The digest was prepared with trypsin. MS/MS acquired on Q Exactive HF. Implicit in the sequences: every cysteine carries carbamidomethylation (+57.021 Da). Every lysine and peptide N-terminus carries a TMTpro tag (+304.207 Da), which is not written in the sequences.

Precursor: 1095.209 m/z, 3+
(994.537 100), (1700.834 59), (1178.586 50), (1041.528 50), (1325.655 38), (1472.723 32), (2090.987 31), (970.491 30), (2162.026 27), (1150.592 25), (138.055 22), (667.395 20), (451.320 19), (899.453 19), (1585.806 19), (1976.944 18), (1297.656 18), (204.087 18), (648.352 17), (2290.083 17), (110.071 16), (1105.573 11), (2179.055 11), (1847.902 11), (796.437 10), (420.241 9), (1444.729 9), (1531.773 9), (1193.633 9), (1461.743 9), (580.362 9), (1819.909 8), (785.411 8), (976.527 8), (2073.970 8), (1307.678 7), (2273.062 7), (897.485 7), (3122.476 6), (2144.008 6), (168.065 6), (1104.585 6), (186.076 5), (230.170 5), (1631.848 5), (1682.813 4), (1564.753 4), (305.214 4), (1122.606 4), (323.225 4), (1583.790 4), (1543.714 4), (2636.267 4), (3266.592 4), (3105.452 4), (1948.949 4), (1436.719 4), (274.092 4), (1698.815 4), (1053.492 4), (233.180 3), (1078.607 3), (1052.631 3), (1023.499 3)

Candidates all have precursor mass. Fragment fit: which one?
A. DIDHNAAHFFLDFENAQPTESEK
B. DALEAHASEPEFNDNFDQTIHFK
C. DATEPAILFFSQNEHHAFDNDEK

Choice A (DIDHNAAHFFLDFENAQPTESEK).

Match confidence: 99%
Peak identities:
mz,ion
110.071,imm H
305.214,cleaved tag
420.241,b1
451.320,y1
580.362,y2
648.352,b3
667.395,y3
785.411,b4
796.437,y4
897.485,y5
899.453,b5
970.491,b6
976.527,y6-H2O
994.537,y6
1041.528,b7
1104.585,y7-H2O
1105.573,y7-NH3
1150.592,a8
1178.586,b8
1193.633,y8
1297.656,a9
1307.678,y9
1325.655,b9
1436.719,y10
1444.729,a10
1472.723,b10
1583.790,y11
1585.806,b11
1682.813,b12-H2O
1698.815,y12
1700.834,b12
1819.909,a13
1847.902,b13
1948.949,a14
1976.944,b14
2073.970,b15-NH3
2090.987,b15
2144.008,b16-H2O
2162.026,b16
2273.062,b17-NH3
2290.083,b17
2636.267,y20